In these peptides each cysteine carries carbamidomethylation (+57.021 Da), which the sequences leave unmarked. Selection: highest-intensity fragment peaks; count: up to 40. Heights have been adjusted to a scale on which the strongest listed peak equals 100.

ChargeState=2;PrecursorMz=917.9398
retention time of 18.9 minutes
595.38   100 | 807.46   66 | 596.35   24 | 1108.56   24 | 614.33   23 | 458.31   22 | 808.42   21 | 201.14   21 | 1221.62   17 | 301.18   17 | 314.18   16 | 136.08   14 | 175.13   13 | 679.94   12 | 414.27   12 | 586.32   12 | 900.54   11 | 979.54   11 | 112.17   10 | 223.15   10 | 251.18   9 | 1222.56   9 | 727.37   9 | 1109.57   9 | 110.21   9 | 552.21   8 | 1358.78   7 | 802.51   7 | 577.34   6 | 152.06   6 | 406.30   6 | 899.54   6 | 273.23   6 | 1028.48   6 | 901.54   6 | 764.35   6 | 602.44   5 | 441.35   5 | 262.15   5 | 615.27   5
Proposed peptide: EAIYHIEGDPDHPVSR
Conf.: 99%
Modifications: none
Molecular formula: C80H119N23O27
Calculated monoisotopic mass: 1833.8646 Da
Precursor mass error: +0.3 ppm
Backbone bonds with an ion: 11 of 15
Observed mass: 1833.865 Da
Labelled peaks:
| m/z | ion |
|---|---|
| 595.38 | y5 |
| 807.46 | y7 |
| 1108.56 | y10 |
| 614.33 | b5 |
| 458.31 | y4 |
| 808.42 | y7 iso1 |
| 201.14 | b2 |
| 1221.62 | y11 |
| 314.18 | b3 |
| 136.08 | imm. Y |
| 175.13 | y1 |
| 679.94 | y12++ |
| 586.32 | a5 |
| 979.54 | y9 |
| 727.37 | b6 |
| 1109.57 | y10 iso1 |
| 110.21 | imm. H |
| 1358.78 | y12 |
| 577.34 | y5-H2O |
| 1028.48 | b9 |
| 602.44 | y11-H2O++ |
| 441.35 | y4-NH3 |
| 262.15 | y2 |
| 615.27 | b5 iso1 |

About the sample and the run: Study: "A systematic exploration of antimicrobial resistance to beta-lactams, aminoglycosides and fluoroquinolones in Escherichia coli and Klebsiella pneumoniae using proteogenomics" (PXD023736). The analysed material came from Escherichia coli. The sample: material: cell pellet; medium: Mueller-Hinton II broth; time: overnight culture. Peptides were generated by digestion with trypsin. Spectra were recorded on Orbitrap Fusion Lumos using HCD fragmentation. Expect fragment mass errors of up to 0.5 m/z.